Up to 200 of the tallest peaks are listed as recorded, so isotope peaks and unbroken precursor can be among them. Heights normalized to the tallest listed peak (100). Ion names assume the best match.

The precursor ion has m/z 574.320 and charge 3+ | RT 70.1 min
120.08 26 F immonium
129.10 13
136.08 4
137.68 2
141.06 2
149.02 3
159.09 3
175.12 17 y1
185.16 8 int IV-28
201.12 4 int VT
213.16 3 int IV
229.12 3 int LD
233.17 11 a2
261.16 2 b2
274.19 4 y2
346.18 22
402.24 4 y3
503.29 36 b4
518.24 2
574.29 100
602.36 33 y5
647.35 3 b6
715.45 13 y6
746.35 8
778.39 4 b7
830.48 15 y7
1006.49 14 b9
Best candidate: FLKNGSMLDIVTQVR - 99%
PTMs: none
Chemical formula: C76H129N21O22S
Calculated mass: 1719.9342 Da
Intensity explained: 56%
Cleavages seen: 10 of 14
Neutral mass: 1719.938 Da
Order taken from the database: F1-L2, K3-N4, G5-S6, V11-T12

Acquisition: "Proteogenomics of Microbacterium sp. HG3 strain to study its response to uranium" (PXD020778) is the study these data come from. The sample analysed here came from Microbacterium sp. The sample: strain: HG3. Digestion: trypsin. Mass spectrometer used: Q Exactive HF.